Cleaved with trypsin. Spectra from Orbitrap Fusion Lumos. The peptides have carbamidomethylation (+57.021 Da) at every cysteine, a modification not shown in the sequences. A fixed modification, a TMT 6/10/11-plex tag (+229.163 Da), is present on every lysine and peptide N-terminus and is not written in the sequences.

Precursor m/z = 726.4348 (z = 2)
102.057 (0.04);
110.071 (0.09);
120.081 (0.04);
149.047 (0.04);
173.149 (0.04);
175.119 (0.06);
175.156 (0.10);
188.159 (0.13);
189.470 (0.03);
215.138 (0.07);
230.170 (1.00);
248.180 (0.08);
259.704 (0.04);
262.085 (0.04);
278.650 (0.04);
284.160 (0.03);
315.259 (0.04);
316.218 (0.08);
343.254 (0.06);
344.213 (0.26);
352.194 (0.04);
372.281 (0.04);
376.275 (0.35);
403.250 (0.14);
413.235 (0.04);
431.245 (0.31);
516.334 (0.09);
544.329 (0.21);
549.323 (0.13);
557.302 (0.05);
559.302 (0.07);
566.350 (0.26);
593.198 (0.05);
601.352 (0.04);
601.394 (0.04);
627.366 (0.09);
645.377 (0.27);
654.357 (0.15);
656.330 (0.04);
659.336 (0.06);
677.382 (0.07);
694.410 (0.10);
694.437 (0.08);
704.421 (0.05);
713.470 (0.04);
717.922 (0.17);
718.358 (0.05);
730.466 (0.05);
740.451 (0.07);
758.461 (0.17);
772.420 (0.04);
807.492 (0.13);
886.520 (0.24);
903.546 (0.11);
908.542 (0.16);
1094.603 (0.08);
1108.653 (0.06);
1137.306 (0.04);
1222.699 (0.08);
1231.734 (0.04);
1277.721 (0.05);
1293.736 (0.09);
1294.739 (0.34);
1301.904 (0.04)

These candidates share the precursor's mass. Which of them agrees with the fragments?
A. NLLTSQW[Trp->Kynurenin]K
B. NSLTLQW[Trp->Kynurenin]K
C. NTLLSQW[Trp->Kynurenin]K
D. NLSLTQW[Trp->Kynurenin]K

Select B (NSLTLQW[Trp->Kynurenin]K). The number of matched b and y ions is 7 for A, 12 for B, 7 for C and 9 for D.

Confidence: 0.90
Explained peaks:
y1 +K	376.275
y2 +W[Trp->Kynurenin]	566.350
y3 +Q	694.410
y4 +L	807.492
y5 +T	908.542
y7 +SL	1108.653
b1 +N	344.213
b2 +S	431.245
b3 +L	544.329
b4 +T	645.377
b5 +L	758.461
b6 +Q	886.520
y2-NH3	549.323
y3-NH3	677.382
b2-H2O	413.235
b4-H2O	627.366
b5-H2O	740.451
a1	316.218
a2	403.250
a3	516.334
a5	730.466
precursor-NH3^2+	717.922
internal LT	215.138
whole tag	230.170